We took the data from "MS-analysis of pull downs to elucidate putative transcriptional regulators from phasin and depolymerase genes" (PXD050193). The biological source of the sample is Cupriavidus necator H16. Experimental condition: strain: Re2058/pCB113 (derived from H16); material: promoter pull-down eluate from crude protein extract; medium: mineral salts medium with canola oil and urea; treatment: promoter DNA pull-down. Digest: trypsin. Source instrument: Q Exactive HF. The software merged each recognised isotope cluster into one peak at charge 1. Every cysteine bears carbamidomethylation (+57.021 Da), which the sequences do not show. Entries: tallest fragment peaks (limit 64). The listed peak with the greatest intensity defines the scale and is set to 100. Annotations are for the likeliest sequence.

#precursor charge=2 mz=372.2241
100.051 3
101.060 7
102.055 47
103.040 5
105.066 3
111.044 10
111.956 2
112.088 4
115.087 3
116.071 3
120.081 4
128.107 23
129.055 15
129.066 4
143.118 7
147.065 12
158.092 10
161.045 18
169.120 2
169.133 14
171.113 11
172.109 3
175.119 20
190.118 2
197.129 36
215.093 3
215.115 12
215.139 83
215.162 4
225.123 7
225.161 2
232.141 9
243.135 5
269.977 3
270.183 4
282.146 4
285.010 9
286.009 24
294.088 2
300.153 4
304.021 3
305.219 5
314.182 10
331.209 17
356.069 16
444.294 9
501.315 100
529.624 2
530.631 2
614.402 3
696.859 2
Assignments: [(501.315, "y(5)"), (215.139, "a(2)"), (102.055, "a(1)"), (175.119, "y(1)"), (331.209, "y(3)"), (215.115, "y(2)-NH3"), (171.113, "int LG"), (158.092, "y(1)-NH3"), (314.182, "y(3)-NH3"), (232.141, "y(2)"), (444.294, "y(4)"), (225.123, "b(2)-H2O"), (143.118, "int LG-CO"), (243.135, "b(2)"), (112.088, "Imm-R-NH3"), (270.183, "int GLV"), (300.153, "b(3)"), (282.146, "b(3)-H2O"), (614.402, "y(6)")]
Likeliest peptide: [Acetyl]-SLGLVGR
Reliability: 99%
PTMs: acetylation on the N-terminus | Monoisotopic mass: 742.4337 Da | Precursor mass error: -0.1 ppm | Share of listed intensity explained: 60% | Bond coverage: 6 of 6 | Measured neutral mass: 742.434 Da